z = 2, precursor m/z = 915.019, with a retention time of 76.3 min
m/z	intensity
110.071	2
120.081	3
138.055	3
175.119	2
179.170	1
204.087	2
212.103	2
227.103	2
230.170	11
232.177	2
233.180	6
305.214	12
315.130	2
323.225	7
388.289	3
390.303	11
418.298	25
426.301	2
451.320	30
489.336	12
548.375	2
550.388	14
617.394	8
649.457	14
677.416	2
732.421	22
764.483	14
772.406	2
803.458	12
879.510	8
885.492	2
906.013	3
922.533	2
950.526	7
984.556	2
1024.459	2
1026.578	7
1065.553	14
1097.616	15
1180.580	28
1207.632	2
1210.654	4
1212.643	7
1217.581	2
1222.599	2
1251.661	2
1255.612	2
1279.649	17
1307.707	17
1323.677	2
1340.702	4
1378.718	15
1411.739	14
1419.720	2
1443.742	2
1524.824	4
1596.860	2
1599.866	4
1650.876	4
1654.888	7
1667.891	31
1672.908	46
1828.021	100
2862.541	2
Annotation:
y1	451.320
y2	550.388
y3	649.457
y4	764.483
y5	879.510
y6	1026.578
y7	1097.616
y8	1212.643
y9	1340.702
y10	1411.739
b1	418.298
b2	489.336
b3	617.394
b4	732.421
b5	803.458
b6	950.526
b7	1065.553
b8	1180.580
b9	1279.649
b10	1378.718
y9-NH3	1323.677
a1	390.303
a6	922.533
a9	1251.661
precursor-H2O++	906.013
internal-AQD	315.130
F immonium	120.081
tag ion	305.214
Candidate: [TMTpro]-IAQDAFDDVVK[TMTpro]
Reliability: 99%
PTMs: a TMTpro tag on the N-terminus and a TMTpro tag on K11; Elemental formula: C70[13C]14H135N15[15N]4O25; Intensity explained: 53%; Bond coverage: 10 of 10; Precursor neutral mass: 1828.023 Da; Stretches of unproven order: none

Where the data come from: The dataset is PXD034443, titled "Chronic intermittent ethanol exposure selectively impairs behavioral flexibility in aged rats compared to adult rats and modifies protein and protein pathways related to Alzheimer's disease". The sample was prepared from Rattus norvegicus. Conditions of this sample: material: hippocampus; time: young adult (8 weeks old at start); tmt mix: ethanol gavage and water gavage rats; fraction: 22. Enzyme used for proteolysis: trypsin. Which instrument? Q Exactive HF.